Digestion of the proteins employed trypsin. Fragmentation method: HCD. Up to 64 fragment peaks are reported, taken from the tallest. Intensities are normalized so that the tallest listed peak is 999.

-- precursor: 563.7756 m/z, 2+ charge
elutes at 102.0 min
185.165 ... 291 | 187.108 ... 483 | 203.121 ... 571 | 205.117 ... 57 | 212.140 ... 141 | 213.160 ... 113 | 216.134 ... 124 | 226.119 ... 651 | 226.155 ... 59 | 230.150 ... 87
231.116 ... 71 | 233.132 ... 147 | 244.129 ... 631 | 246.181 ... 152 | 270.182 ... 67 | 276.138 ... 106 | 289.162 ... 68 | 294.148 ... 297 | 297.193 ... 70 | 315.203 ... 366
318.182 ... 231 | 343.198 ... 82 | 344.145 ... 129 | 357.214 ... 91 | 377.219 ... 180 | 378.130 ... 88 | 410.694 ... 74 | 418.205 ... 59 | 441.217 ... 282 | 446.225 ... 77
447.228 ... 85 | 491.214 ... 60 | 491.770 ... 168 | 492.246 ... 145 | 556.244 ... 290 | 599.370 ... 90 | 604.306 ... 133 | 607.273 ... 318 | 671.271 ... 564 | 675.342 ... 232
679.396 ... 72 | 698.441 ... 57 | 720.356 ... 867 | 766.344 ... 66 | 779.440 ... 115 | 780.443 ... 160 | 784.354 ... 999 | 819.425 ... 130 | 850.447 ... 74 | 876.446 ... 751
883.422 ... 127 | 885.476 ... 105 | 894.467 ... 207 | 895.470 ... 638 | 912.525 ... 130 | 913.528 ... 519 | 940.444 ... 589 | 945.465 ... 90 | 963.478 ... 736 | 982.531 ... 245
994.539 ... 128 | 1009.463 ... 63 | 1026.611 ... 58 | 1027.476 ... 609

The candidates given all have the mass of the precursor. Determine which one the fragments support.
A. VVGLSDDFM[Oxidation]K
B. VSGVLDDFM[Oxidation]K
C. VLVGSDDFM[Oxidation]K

The answer is B, VSGVLDDFM[Oxidation]K.

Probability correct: 0.99
Fragment matches: 187.108 = b2, 216.134 = a3, 226.119 = b3-18, 230.150 = y2-64, 244.129 = b3, 270.182 = GVL internal, 276.138 = y2-18, 294.148 = y2, 315.203 = a4, 343.198 = b4, 344.145 = LDD internal, 357.214 = SGVL internal, 377.219 = y3-64, 378.130 = DDF internal, 441.217 = y3, 491.214 = LDDF internal, 492.246 = y4-64, 556.244 = y4, 607.273 = y5-64, 671.271 = y5, 720.356 = y6-64, 766.344 = y6-18, 784.354 = y6, 819.425 = y7-64, 876.446 = y8-64, 883.422 = y7, 940.444 = y8, 963.478 = y9-64, 1009.463 = y9-18, 1027.476 = y9